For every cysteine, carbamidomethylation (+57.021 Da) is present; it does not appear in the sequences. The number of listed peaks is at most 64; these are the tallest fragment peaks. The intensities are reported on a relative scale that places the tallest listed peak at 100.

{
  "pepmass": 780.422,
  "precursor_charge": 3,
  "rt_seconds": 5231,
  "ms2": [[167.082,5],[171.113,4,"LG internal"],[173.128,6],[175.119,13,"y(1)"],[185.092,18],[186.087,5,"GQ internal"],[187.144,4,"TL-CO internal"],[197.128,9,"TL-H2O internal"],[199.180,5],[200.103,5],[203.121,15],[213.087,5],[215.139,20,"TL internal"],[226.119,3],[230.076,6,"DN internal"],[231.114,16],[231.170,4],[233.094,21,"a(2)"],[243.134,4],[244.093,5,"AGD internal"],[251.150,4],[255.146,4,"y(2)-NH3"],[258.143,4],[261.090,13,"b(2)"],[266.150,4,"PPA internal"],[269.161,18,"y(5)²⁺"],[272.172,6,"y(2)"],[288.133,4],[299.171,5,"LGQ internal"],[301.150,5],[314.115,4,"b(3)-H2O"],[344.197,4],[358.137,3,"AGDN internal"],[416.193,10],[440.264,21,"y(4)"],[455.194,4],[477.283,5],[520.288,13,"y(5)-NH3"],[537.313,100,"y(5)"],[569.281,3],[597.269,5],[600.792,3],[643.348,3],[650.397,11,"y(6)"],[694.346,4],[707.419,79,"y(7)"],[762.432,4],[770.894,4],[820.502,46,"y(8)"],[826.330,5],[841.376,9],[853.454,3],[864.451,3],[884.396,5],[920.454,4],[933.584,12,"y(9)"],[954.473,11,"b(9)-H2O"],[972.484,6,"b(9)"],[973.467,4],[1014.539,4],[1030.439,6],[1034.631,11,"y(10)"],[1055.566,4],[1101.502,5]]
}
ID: EMAGDNKLLGQFTLIGIPPAPR as its M+1 isotope
Confidence: 90%
PTMs: none
Theoretical neutral mass: 2337.2515 Da
Source protein: Stress-70 protein, mitochondrial (HSPA9, P38646)
Residues: 492-513
Neutral mass: 2338.244 Da (M+1 peak)
Order not shown by the fragments: E1-M2, A3-L9, G10-F12, P19-A20

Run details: Sample source (organism): Homo sapiens. Proteolysis was carried out with trypsin. These are HCD spectra.